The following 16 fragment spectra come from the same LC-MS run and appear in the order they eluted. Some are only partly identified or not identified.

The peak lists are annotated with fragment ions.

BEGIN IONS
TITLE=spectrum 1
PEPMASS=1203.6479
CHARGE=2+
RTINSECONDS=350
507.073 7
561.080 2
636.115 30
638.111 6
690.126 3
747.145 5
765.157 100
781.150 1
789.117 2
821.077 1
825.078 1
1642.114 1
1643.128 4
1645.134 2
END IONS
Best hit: no peptide assigned
Measured neutral mass: 2405.281 Da

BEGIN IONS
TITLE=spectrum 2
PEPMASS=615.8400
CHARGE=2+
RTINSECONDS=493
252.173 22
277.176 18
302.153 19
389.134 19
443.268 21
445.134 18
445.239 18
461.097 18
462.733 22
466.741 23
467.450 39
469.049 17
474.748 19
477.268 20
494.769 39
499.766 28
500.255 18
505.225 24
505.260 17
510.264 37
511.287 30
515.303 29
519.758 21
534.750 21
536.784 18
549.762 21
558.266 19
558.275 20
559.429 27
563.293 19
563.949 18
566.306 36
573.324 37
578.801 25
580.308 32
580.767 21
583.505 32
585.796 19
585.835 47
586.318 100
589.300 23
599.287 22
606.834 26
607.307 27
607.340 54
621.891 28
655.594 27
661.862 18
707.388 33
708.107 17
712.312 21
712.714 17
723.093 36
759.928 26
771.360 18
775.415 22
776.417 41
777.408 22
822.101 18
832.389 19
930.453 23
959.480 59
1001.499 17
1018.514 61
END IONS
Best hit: no peptide assigned
Measured neutral mass: 1229.665 Da

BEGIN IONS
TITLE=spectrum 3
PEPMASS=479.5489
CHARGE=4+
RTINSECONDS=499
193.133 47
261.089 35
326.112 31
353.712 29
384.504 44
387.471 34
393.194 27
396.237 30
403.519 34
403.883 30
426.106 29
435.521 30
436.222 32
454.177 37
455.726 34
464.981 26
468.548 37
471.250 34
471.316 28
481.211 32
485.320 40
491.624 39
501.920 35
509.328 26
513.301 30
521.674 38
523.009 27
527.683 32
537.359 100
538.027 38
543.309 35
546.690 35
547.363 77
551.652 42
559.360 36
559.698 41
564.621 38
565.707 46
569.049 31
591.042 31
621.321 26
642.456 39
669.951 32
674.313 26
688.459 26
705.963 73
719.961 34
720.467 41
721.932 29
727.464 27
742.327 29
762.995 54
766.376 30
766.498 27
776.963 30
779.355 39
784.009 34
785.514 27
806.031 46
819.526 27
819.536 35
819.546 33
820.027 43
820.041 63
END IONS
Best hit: none found
Measured neutral mass: 1914.166 Da

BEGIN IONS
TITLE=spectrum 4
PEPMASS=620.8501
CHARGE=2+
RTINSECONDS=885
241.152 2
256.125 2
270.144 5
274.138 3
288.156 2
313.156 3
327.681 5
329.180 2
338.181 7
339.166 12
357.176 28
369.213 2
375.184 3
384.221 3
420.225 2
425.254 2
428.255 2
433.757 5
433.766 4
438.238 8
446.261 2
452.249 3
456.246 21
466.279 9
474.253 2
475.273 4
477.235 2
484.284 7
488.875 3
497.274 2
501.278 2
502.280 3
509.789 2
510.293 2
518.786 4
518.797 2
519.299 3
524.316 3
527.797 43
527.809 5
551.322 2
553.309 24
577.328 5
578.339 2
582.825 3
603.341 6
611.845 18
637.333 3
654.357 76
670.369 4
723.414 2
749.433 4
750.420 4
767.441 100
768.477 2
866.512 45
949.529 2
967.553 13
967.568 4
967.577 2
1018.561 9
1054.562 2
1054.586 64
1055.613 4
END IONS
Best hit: no confident match
Measured neutral mass: 1239.686 Da

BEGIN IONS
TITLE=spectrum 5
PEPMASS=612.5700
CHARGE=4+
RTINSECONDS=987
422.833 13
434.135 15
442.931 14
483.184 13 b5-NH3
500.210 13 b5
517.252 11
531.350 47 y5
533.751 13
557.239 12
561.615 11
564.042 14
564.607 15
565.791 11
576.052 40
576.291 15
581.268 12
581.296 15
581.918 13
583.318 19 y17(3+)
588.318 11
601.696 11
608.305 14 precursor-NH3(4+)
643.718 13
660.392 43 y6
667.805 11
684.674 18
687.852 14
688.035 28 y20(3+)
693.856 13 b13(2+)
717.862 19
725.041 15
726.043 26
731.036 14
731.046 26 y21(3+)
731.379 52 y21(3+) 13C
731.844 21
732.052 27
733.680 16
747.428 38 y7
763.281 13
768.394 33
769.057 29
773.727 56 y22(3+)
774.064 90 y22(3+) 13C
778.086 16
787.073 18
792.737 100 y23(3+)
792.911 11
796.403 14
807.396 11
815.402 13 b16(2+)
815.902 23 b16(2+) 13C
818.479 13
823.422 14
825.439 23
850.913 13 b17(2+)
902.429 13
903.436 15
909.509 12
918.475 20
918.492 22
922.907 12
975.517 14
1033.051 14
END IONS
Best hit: AGQENISVSKRDTAGDASESALLK, 90%
Modified residues: none
Monoisotopic mass: 2446.2300 Da
Measured neutral mass: 2446.251 Da

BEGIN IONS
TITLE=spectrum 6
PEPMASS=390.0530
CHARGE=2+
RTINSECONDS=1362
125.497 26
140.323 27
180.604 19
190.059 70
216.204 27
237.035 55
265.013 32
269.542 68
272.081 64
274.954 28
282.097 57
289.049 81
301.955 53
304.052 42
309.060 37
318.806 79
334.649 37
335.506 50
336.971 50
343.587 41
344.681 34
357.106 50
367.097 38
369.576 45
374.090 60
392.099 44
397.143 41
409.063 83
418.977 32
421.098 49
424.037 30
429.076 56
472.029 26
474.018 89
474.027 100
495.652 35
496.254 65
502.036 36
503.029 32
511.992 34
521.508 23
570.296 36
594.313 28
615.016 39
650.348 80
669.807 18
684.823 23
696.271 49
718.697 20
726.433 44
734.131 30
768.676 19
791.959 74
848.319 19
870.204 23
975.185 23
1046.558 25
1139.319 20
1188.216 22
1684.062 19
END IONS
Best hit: no confident match
Measured neutral mass: 778.091 Da

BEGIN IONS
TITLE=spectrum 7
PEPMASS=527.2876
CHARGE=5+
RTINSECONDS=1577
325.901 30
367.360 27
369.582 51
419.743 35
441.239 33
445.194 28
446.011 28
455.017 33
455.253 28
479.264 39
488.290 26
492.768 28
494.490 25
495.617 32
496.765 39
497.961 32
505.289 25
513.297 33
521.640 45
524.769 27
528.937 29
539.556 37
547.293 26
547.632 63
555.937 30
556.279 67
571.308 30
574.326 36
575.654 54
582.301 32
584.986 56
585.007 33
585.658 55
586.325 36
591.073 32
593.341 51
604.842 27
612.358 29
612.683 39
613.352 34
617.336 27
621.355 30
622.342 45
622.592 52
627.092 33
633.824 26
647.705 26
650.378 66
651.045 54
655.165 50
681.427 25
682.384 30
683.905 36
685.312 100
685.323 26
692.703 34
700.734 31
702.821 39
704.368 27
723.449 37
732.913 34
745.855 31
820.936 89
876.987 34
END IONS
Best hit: no peptide assigned
Measured neutral mass: 2631.402 Da

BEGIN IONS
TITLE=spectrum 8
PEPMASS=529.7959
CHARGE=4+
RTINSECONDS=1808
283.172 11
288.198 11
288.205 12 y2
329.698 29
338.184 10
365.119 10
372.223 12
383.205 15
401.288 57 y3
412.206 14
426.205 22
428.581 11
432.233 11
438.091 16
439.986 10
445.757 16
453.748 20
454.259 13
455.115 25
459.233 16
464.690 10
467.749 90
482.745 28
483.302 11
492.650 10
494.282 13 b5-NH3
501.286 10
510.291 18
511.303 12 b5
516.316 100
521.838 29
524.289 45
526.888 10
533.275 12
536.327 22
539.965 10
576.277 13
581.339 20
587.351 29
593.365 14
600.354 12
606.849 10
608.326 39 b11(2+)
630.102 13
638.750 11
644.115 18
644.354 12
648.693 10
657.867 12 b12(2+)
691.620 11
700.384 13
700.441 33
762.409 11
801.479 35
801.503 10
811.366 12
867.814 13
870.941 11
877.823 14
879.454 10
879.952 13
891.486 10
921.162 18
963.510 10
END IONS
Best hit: RISPGNQYIVSVSADGAILR, 30%
Measured neutral mass: 2115.154 Da

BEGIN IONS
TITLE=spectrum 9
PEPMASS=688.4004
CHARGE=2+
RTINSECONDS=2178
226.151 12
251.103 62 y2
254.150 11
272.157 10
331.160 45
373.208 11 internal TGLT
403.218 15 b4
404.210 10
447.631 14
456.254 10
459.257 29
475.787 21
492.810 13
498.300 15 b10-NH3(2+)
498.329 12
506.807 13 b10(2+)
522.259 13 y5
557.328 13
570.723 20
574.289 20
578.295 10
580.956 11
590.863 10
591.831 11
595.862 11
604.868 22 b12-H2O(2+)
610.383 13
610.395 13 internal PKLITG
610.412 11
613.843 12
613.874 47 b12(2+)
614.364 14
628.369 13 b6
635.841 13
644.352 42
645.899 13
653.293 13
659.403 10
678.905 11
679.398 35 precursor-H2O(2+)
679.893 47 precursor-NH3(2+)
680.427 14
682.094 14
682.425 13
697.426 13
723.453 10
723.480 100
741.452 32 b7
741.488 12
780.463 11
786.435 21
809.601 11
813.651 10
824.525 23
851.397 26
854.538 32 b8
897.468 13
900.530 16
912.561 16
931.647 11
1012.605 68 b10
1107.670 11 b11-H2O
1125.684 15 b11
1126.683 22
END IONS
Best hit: LTTSPKLITGLTM, 95%
Modified residues: none
Monoisotopic mass: 1374.7792 Da
Measured neutral mass: 1374.786 Da

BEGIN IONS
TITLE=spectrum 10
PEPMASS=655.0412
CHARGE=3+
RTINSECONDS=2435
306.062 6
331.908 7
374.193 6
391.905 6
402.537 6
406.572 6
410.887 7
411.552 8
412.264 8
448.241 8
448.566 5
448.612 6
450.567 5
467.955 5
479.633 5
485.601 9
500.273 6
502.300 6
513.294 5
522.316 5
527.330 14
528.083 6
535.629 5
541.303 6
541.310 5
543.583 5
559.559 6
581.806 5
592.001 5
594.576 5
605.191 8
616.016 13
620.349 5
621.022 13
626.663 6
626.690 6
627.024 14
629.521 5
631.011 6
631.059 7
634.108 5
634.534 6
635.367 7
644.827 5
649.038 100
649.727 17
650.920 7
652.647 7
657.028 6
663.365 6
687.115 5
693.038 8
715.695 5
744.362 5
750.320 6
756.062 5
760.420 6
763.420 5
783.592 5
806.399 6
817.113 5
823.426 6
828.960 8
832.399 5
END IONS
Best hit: none found
Measured neutral mass: 1962.102 Da

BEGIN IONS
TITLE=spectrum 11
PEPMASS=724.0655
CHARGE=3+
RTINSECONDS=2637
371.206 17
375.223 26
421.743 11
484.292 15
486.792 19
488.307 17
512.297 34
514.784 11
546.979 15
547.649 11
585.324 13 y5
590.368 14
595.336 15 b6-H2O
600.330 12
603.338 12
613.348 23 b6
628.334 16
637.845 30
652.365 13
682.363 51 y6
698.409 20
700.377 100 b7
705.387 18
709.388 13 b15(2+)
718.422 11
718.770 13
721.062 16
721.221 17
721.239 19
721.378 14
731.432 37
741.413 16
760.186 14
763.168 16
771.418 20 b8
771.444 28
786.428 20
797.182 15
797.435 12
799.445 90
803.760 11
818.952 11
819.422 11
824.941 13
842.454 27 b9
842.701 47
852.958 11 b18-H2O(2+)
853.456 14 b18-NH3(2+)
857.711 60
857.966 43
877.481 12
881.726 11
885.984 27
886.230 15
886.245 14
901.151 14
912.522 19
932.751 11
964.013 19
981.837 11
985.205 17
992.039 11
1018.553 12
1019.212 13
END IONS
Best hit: AASRVQSAAPARPGPAPHVYPA-(amid), 90%
Modified residues: amidation on the C-terminus
Monoisotopic mass: 2169.1556 Da
Measured neutral mass: 2169.175 Da

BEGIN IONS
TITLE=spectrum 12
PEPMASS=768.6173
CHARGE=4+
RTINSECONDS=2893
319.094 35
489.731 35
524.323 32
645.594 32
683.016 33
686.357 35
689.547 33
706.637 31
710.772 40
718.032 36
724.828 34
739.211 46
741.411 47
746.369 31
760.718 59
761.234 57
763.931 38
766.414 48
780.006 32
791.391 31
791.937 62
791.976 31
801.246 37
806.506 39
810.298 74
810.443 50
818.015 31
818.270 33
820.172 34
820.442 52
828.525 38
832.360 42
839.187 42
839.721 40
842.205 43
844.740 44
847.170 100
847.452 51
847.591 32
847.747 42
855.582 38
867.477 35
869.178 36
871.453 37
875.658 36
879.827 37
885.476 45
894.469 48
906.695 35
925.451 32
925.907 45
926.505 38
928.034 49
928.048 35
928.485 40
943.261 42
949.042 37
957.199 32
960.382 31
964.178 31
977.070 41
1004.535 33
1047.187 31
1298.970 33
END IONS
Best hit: no peptide assigned
Measured neutral mass: 3070.440 Da

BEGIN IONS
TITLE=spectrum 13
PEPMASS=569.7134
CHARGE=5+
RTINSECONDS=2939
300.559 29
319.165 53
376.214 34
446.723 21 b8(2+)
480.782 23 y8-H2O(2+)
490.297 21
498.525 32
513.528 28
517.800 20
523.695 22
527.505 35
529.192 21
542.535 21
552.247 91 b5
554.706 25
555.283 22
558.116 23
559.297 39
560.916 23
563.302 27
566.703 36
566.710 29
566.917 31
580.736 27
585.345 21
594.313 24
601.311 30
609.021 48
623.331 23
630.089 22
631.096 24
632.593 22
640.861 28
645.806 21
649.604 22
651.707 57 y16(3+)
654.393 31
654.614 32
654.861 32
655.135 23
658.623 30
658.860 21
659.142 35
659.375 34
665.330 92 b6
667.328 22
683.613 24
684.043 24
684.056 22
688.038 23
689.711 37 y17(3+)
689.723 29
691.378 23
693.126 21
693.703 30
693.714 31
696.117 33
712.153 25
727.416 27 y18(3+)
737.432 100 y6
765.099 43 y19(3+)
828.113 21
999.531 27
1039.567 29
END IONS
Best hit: DVAHEILNEAYRKVLDQLSARKYL, 60%
Measured neutral mass: 2843.531 Da

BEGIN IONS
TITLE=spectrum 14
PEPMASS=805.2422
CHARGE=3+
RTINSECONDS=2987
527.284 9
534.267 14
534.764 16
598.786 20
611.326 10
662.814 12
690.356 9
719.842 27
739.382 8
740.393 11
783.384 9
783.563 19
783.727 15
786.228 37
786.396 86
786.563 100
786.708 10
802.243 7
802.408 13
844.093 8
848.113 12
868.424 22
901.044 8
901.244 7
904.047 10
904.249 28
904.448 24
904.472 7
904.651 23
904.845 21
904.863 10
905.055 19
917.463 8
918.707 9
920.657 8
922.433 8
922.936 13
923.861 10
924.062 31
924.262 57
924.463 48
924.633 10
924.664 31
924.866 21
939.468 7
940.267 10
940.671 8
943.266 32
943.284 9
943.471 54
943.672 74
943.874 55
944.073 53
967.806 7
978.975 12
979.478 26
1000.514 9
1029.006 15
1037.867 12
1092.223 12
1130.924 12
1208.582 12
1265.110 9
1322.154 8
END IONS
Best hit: no reliable match
Measured neutral mass: 2412.705 Da

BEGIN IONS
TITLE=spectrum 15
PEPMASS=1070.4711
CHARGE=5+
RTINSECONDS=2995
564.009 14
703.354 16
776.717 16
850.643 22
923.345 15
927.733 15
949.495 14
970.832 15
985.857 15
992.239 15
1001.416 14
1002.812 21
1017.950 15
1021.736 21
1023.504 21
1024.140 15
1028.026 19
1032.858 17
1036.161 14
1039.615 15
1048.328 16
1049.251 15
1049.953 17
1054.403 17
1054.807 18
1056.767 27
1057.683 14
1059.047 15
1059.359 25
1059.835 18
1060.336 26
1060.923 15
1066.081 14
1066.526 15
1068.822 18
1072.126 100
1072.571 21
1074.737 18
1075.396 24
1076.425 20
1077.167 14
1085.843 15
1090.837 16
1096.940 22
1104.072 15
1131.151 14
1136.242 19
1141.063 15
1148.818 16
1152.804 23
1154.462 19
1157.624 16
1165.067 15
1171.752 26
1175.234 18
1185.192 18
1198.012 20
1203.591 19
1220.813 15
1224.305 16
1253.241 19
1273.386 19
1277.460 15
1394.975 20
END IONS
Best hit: none found
Measured neutral mass: 5347.319 Da

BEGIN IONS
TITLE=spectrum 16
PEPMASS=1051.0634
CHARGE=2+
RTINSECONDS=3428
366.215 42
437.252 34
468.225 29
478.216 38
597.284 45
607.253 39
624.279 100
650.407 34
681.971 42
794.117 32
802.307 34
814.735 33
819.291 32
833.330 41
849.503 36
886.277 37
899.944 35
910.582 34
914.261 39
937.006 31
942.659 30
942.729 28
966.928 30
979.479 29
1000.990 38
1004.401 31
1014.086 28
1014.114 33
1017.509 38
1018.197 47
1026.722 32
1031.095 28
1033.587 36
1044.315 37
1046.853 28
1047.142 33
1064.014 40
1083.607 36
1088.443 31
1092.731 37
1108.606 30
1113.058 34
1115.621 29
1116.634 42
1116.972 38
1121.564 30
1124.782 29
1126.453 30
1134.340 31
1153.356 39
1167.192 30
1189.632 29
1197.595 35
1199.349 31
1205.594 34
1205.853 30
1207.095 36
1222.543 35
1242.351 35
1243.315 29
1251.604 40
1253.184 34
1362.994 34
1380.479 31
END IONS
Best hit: not identified
Measured neutral mass: 2100.112 Da

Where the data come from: The sample analysed here came from Mus musculus. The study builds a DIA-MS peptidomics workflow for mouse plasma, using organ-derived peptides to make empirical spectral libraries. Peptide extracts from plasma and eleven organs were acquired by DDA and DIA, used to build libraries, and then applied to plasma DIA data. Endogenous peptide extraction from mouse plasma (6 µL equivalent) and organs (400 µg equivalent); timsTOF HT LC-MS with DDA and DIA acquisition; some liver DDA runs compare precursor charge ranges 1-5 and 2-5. Measurement was carried out with no protease digestion. Instrument: timsTOF HT.